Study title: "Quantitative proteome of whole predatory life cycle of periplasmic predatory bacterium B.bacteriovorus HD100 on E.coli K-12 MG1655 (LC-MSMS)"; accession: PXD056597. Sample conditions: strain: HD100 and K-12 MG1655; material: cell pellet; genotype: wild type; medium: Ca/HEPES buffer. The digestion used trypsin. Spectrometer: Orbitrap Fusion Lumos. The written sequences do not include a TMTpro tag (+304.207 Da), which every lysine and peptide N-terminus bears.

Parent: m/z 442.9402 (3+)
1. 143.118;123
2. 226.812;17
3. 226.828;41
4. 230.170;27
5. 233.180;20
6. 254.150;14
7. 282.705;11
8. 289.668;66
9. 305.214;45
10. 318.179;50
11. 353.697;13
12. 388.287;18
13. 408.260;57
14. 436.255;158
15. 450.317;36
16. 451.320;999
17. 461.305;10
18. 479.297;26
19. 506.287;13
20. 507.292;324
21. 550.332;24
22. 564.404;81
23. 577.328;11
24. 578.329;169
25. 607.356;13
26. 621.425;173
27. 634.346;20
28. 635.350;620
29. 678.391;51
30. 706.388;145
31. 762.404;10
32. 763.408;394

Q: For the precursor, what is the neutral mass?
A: Result 1325.799 Da; calc: (m/z − 1.00728) × 3.

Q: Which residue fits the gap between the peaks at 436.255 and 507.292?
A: That is a gap of 71.037, so it matches alanine (A) (residue mass 71.037).

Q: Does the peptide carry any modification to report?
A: Nope.

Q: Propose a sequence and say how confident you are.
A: MAAGAGIK
Confidence: 0.99

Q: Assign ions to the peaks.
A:
m/z 451.320: y(1) +K
m/z 564.404: y(2) +I
m/z 282.705: y(2)++
m/z 621.425: y(3) +G
m/z 436.255: b(1) +M
m/z 507.292: b(2) +A
m/z 578.329: b(3) +A
m/z 635.350: b(4) +G
m/z 706.388: b(5) +A
m/z 763.408: b(6) +G
m/z 408.260: a(1)
m/z 479.297: a(2)
m/z 550.332: a(3)
m/z 607.356: a(4)
m/z 678.391: a(5)
m/z 305.214: cleaved tag

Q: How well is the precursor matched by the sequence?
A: The calculated value is m/z 442.9402, and the resulting error is +0.1 ppm.